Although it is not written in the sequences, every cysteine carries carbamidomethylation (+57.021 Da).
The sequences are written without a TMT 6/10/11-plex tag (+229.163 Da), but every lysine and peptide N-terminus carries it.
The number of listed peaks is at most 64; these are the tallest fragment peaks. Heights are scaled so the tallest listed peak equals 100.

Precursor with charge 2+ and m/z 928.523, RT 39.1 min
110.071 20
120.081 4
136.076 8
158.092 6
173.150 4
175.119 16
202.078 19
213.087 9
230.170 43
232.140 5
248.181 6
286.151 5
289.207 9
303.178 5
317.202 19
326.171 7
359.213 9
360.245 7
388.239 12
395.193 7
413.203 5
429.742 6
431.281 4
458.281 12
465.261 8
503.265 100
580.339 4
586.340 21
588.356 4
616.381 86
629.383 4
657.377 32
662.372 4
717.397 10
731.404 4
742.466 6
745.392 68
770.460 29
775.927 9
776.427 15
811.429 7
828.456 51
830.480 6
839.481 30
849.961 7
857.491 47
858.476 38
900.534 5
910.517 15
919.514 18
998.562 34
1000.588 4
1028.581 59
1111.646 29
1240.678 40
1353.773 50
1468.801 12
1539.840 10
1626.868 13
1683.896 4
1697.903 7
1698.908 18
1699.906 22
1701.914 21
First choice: SADIEIAVPDISLAGR (prob. 99%)
Theoretical neutral mass: 1855.0254 Da
Bonds covered: 11 of 15
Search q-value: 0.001
Neutral mass: 1855.031 Da
Order not fixed by the main ion series: I4-E5, A7-V8, I11-L13
Annotated peaks:
mz,ion
503.265,b3
616.381,y6
745.392,b5
1028.581,b8
828.456,y8
230.170,whole tag
858.476,b6
998.562,y10
1111.646,y11
317.202,b1
919.514,precursor-H2O^2
175.119,y1
388.239,b2
1468.801,y14
1539.840,y15
717.397,a5
213.087,int. PD
289.207,a1
811.429,y8-NH3
360.245,a2
326.171,int. PDI
830.480,a6
158.092,y1-NH3
413.203,int. PDIS
232.140,y2
303.178,y3
286.151,y3-NH3
731.404,y7
1000.588,a8

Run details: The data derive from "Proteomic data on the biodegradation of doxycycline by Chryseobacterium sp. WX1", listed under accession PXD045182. The sample originates from Chryseobacterium sp. P567. Experimental condition: strain: WX1; material: cells; time: 24 h; medium: doxycycline degradation medium. Enzyme: trypsin. MS instrument: Orbitrap Exploris 480 | fragmentation: HCD.